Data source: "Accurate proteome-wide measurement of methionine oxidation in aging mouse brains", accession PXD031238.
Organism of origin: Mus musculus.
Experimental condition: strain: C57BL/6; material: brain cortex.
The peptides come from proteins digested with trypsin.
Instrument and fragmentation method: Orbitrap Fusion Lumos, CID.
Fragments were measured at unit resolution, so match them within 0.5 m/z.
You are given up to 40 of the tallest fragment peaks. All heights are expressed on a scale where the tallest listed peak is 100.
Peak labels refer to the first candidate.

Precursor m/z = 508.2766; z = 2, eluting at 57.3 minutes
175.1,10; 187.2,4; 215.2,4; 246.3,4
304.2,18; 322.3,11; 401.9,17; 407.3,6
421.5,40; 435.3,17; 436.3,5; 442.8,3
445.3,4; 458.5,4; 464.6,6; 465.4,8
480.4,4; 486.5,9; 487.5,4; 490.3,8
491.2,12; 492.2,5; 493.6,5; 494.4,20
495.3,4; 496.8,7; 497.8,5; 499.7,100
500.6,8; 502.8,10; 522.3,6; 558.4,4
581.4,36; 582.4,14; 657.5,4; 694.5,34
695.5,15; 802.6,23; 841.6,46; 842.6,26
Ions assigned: 246.3 is y2 +VK; 494.4 is y4 +FT; 581.4 is y5 +S; 694.5 is y6 +L; 841.6 is y7 +F; 421.5 is y7++; 175.1 is b2 +SS; 322.3 is b3 +F; 435.3 is b4 +L; 522.3 is b5 +S; 304.2 is b3-H2O; 407.3 is a4; 499.7 is precursor-H2O++; 436.3 is b4 iso1; 495.3 is y4 iso1; 582.4 is y5 iso1; 695.5 is y6 iso1; 842.6 is y7 iso1
Sequence: SSFLSFTVK (high, 99%)
Modified residues: none
Calculated mass: 1014.5386 Da
Intensity explained: 72%
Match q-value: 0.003
Protein match: Calcium-dependent secretion activator 1 (Cadps, Q80TJ1)
Residues: 1208-1216
Precursor neutral mass: 1014.539 Da
Specificity: one end was not made by the enzyme